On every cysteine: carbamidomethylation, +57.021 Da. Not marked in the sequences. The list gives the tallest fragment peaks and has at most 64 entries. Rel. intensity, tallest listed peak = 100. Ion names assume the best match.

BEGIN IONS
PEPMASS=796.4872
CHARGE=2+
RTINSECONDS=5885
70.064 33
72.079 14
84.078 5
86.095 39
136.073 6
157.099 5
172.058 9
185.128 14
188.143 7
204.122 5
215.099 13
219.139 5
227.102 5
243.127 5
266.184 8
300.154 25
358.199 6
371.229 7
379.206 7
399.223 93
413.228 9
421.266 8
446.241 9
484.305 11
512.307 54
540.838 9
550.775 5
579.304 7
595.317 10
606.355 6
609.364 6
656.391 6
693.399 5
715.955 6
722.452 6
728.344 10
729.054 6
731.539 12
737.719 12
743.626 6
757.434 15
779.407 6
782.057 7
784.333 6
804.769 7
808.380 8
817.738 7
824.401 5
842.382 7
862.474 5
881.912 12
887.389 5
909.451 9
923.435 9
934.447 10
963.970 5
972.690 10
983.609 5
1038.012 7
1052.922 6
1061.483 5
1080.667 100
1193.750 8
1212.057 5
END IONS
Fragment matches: P immonium 70.064; V immonium 72.079; L/I immonium 86.095; b2 185.128; b3 300.154; y3-H2O 371.229; b4 399.223; b5 512.307; y10++ 540.838; b6 609.364; y6 656.391; b7 722.452; y7 757.434; y9 983.609; y10 1080.667; y11 1193.750
Hits:
1. AIDVIPLLTPAVLEK | near certain, 99%
Modifications: none
Molecular formula: C75H130N16O21
Calculated monoisotopic mass: 1590.9596 Da
Bonds covered: 8 of 14
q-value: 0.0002
Protein: Probable voltage-gated potassium channel subunit beta (L484_017907, W9R938)
Residues: 298-312
Precursor neutral mass: 1590.960 Da

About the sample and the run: The biological source of the sample is Morus alba. Conditions of this sample: material: suspension culture cells; extract: total protein, phenol extraction, tryptic digest. Enzyme: trypsin. Acquisition: CID on 6550 iFunnel Q-TOF LC/MS.